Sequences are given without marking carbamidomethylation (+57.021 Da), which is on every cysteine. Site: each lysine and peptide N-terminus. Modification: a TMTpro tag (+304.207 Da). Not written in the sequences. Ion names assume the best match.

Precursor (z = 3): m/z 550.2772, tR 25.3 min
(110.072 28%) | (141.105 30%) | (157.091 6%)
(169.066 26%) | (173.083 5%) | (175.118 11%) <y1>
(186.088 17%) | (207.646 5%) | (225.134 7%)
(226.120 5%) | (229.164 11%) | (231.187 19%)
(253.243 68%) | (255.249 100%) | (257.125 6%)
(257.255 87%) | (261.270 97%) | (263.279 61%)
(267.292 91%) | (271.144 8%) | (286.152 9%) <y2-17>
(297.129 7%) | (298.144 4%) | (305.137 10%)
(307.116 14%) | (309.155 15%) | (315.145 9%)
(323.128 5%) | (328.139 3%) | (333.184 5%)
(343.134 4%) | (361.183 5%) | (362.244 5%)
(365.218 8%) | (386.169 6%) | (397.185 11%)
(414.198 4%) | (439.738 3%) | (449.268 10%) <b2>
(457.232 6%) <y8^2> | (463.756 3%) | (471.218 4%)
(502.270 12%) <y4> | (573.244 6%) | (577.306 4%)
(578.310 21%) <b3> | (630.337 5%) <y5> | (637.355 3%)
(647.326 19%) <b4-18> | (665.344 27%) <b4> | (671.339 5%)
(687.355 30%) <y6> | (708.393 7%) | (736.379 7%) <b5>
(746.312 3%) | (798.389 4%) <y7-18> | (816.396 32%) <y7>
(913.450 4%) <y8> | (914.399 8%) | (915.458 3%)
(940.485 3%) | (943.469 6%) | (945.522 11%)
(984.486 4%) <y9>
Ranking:
* GSESAPEGQAQQR [almost certain, 99%]
PTMs: only the fixed ones | Mass error: -2.4 ppm | Intensity explained: 19% | Cleavages seen: 9 of 12 | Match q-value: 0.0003 | Protein match: Y box protein 1 (Ybx1, A0A8C2LH34) | Species: Cricetulus griseus | Observed mass: 1647.810 Da

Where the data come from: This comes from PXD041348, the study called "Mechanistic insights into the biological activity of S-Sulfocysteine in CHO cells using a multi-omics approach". The sample under study is from Cricetulus griseus. Recorded for this sample: run type: fraction series; strain: CHO-K1 GS; material: cells; extract: tryptic peptides, high pH reversed-phase fraction; fraction: fraction 1. Digest: trypsin. Mass spectrometer: timsTOF Pro.